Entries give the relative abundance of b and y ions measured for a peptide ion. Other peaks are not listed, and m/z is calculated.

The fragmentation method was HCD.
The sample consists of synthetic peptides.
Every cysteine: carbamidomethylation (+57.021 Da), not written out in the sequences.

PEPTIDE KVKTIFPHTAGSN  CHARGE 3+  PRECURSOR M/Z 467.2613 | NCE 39
133.0608 / 1.000 <y1> | 220.0928 / 0.074 <y2> | 228.1707 / 0.191 <b2> | 277.1143 / 0.005 <y3> | 356.2656 / 0.078 <b3> |
407.7629 / 0.037 <b7++> | 449.1991 / 0.010 <y5> | 457.3133 / 0.030 <b4> | 476.2924 / 0.132 <b8++> | 526.8162 / 0.071 <b9++> |
562.3348 / 0.038 <b10++> | 570.3973 / 0.044 <b5> | 586.2579 / 0.012 <y6> | 590.8455 / 0.050 <b11++> | 683.3107 / 0.034 <y7> |
717.4658 / 0.076 <b6> | 814.5186 / 0.021 <b7> | 951.5775 / 0.017 <b8>

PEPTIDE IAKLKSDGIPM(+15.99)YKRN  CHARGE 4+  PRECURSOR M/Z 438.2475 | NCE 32
133.0608 / 0.027 <y1> | 185.1284 / 0.082 <b2> | 209.1321 / 0.003 <y3++> | 277.7049 / 0.004 <b5++> | 289.1619 / 0.039 <y2> |
290.6637 / 0.017 <y4++> | 313.2234 / 0.080 <b3> | 321.2209 / 0.008 <b6++> | 332.1761 / 0.015 <y8+++> | 364.1814 / 0.035 <y5++> |
378.7343 / 0.012 <b7++> | 407.2451 / 0.032 <b8++> | 412.7078 / 1.000 <y6++> | 417.2568 / 0.070 <y3> | 426.3075 / 0.027 <b4> |
442.2274 / 0.024 <y11+++> | 445.2443 / 0.006 <b12+++> | 463.7871 / 0.014 <b9++> | 469.2498 / 0.010 <y7++> | 479.9221 / 0.039 <y12+++> |
497.7606 / 0.053 <y8++> | 512.3135 / 0.005 <b10++> | 522.6205 / 0.136 <y13+++> | 546.2995 / 0.327 <y14+++> | 554.4025 / 0.006 <b5> |
555.2740 / 0.028 <y9++> | 580.3202 / 0.171 <y4> | 598.7900 / 0.117 <y10++> | 662.8375 / 0.119 <y11++> | 719.3796 / 0.094 <y12++> |
727.3556 / 0.065 <y5> | 813.4828 / 0.185 <b8> | 824.4083 / 0.291 <y6> | 994.5139 / 0.009 <y8> | 1109.5408 / 0.005 <y9> |
1196.5729 / 0.015 <y10>

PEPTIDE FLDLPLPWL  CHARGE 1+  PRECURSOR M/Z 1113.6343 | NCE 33
261.1598 / 0.166 <b2> | 318.1812 / 0.283 <y2> | 376.1867 / 0.833 <b3> | 415.2340 / 1.000 <y3> | 489.2708 / 0.091 <b4> |
528.3181 / 0.082 <y4> | 586.3235 / 0.340 <b5> | 625.3708 / 0.048 <y5> | 699.4076 / 0.035 <b6>

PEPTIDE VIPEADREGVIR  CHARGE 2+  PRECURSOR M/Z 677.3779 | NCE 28
175.1190 / 0.361 <y1> | 213.1598 / 0.110 <b2> | 288.2030 / 0.020 <y2> | 365.2219 / 0.655 <y6++> | 422.7354 / 0.005 <y7++> |
444.2929 / 0.142 <y4> | 458.2540 / 0.236 <y8++> | 484.2458 / 0.022 <b9++> | 571.3016 / 1.000 <y10++> | 573.3355 / 0.035 <y5> |
625.3192 / 0.041 <b6> | 627.8437 / 0.083 <y11++> | 729.4366 / 0.086 <y6> | 781.4203 / 0.013 <b7> | 910.4629 / 0.067 <b8> |
967.4843 / 0.020 <b9> | 1066.5527 / 0.016 <b10> | 1141.5961 / 0.086 <y10> | 1179.6368 / 0.138 <b11>

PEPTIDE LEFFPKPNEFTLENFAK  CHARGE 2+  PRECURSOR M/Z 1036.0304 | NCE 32
147.1128 / 0.142 <y1> | 218.1499 / 0.248 <y2> | 243.1339 / 1.000 <b2> | 365.2183 / 0.179 <y3> | 390.2024 / 0.601 <b3> |
479.2613 / 0.222 <y4> | 487.2607 / 0.025 <b8++> | 537.2708 / 0.058 <b4> | 608.3038 / 0.106 <y5> | 625.3162 / 0.023 <b10++> |
655.3248 / 0.088 <y11++> | 675.8401 / 0.037 <b11++> | 719.3723 / 0.096 <y12++> | 721.3879 / 0.099 <y6> | 762.4185 / 0.021 <b6> |
767.8986 / 0.310 <y13++> | 822.4356 / 0.074 <y7> | 841.4329 / 0.128 <y14++> | 914.9670 / 0.066 <y15++> | 969.5040 / 0.059 <y8> |
1098.5466 / 0.063 <y9> | 1102.5568 / 0.044 <b9> | 1212.5895 / 0.050 <y10> | 1249.6252 / 0.048 <b10> | 1309.6423 / 0.776 <y11> |
1350.6729 / 0.069 <b11> | 1437.7373 / 0.087 <y12> | 1463.7570 / 0.035 <b12> | 1534.7900 / 0.416 <y13> | 1592.7996 / 0.025 <b13>

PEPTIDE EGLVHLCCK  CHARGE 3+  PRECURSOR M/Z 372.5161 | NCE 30
147.1128 / 0.057 <y1> | 307.1435 / 0.135 <y2> | 359.1622 / 1.000 <y5++> | 408.6964 / 0.459 <y6++> | 465.2384 / 0.049 <y7++> |
467.1741 / 0.244 <y3> | 493.7491 / 0.145 <y8++> | 580.2582 / 0.439 <y4> | 717.3171 / 0.208 <y5> | 816.3855 / 0.053 <y6>

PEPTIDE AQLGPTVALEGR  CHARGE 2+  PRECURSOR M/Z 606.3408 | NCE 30
175.1190 / 0.023 <y1> | 200.1030 / 1.000 <b2> | 232.1404 / 0.093 <y2> | 313.1870 / 0.141 <b3> | 361.1830 / 0.050 <y3> |
370.2085 / 0.066 <b4> | 421.7402 / 0.266 <y8++> | 450.2509 / 0.052 <y9++> | 474.2671 / 0.089 <y4> | 506.7929 / 0.046 <y10++> |
545.3042 / 0.296 <y5> | 568.3090 / 0.004 <b6> | 570.8222 / 0.010 <y11++> | 644.3726 / 0.120 <y6> | 667.3774 / 0.005 <b7> |
745.4203 / 0.062 <y7> | 842.4730 / 0.588 <y8> | 899.4945 / 0.989 <y9> | 1012.5786 / 0.722 <y10>

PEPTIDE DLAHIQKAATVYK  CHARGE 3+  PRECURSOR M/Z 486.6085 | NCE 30
147.1128 / 0.379 <y1> | 229.1183 / 0.292 <b2> | 300.1554 / 0.045 <b3> | 310.1761 / 0.193 <y2> | 390.7343 / 0.043 <y7++> |
409.2445 / 0.027 <y3> | 437.2143 / 0.166 <b4> | 439.2481 / 0.127 <b8++> | 454.7636 / 0.041 <y8++> | 510.2922 / 0.147 <y4> |
511.3057 / 0.137 <y9++> | 525.2905 / 0.036 <b10++> | 550.2984 / 0.088 <b5> | 579.8351 / 0.325 <y10++> | 581.3293 / 0.381 <y5> |
615.3537 / 1.000 <y11++> | 652.3665 / 0.249 <y6> | 678.3569 / 0.129 <b6> | 780.4614 / 0.046 <y7> | 908.5200 / 0.048 <y8> |
1021.6041 / 0.048 <y9>